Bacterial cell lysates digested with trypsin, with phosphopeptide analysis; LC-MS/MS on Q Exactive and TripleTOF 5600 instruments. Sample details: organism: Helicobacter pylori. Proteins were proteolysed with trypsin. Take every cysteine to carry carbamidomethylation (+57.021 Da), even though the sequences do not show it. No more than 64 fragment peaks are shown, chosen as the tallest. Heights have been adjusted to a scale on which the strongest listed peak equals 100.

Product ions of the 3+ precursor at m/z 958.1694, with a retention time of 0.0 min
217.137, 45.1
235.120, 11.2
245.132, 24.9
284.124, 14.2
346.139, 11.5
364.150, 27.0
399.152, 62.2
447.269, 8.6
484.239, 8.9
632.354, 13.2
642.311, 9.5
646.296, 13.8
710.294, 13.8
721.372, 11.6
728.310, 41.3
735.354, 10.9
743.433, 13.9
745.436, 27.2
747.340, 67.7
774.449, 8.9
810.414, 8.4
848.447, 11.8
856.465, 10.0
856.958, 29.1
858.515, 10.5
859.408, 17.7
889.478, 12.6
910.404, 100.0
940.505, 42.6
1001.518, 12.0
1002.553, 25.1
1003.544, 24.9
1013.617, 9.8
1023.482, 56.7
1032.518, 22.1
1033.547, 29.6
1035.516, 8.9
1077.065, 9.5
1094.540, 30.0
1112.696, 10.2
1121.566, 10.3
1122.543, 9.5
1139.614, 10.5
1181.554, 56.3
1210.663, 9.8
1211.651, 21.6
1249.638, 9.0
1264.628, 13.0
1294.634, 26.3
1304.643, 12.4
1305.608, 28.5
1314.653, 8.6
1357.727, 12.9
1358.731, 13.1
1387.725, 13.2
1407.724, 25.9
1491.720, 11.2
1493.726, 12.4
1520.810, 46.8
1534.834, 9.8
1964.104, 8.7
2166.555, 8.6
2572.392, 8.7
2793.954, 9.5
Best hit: MLSEFLLANPHVLLISAIYTNNNER
Reliability: strong
Elemental formula: C129H206N34O38S
Calculated mass: 2871.4953 Da
Mass error: -3.1 ppm
Share of listed intensity explained: 43%
Bond coverage: 11 of 24
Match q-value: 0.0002
Neutral mass: 2871.486 Da
Residues the ladder does not order: M1-L2, S3-L6, L7-V12, N21-R25
Interpreted peaks:
217.137, 45.1 (a2)
235.120, 11.2 (unassigned)
245.132, 24.9 (b2)
284.124, 14.2 (unassigned)
346.139, 11.5 (int SEF-H2O)
364.150, 27.0 (int SEF)
399.152, 62.2 (unassigned)
447.269, 8.6 (int PHVL)
484.239, 8.9 (unassigned)
632.354, 13.2 (unassigned)
642.311, 9.5 (unassigned)
646.296, 13.8 (y5)
710.294, 13.8 (unassigned)
721.372, 11.6 (b6)
728.310, 41.3 (unassigned)
735.354, 10.9 (unassigned)
743.433, 13.9 (unassigned)
745.436, 27.2 (unassigned)
747.340, 67.7 (y6)
774.449, 8.9 (unassigned)
810.414, 8.4 (unassigned)
848.447, 11.8 (unassigned)
856.465, 10.0 (unassigned)
856.958, 29.1 (unassigned)
858.515, 10.5 (unassigned)
859.408, 17.7 (unassigned)
889.478, 12.6 (unassigned)
910.404, 100.0 (y7)
940.505, 42.6 (unassigned)
1001.518, 12.0 (b9-H2O)
1002.553, 25.1 (unassigned)
1003.544, 24.9 (unassigned)
1013.617, 9.8 (unassigned)
1023.482, 56.7 (y8)
1032.518, 22.1 (unassigned)
1033.547, 29.6 (unassigned)
1035.516, 8.9 (unassigned)
1077.065, 9.5 (unassigned)
1094.540, 30.0 (y9)
1112.696, 10.2 (unassigned)
1121.566, 10.3 (unassigned)
1122.543, 9.5 (unassigned)
1139.614, 10.5 (unassigned)
1181.554, 56.3 (y10)
1210.663, 9.8 (unassigned)
1211.651, 21.6 (unassigned)
1249.638, 9.0 (unassigned)
1264.628, 13.0 (unassigned)
1294.634, 26.3 (y11)
1304.643, 12.4 (unassigned)
1305.608, 28.5 (unassigned)
1314.653, 8.6 (unassigned)
1357.727, 12.9 (unassigned)
1358.731, 13.1 (unassigned)
1387.725, 13.2 (unassigned)
1407.724, 25.9 (y12)
1491.720, 11.2 (unassigned)
1493.726, 12.4 (unassigned)
1520.810, 46.8 (y13)
1534.834, 9.8 (unassigned)
1964.104, 8.7 (unassigned)
2166.555, 8.6 (unassigned)
2572.392, 8.7 (unassigned)
2793.954, 9.5 (unassigned)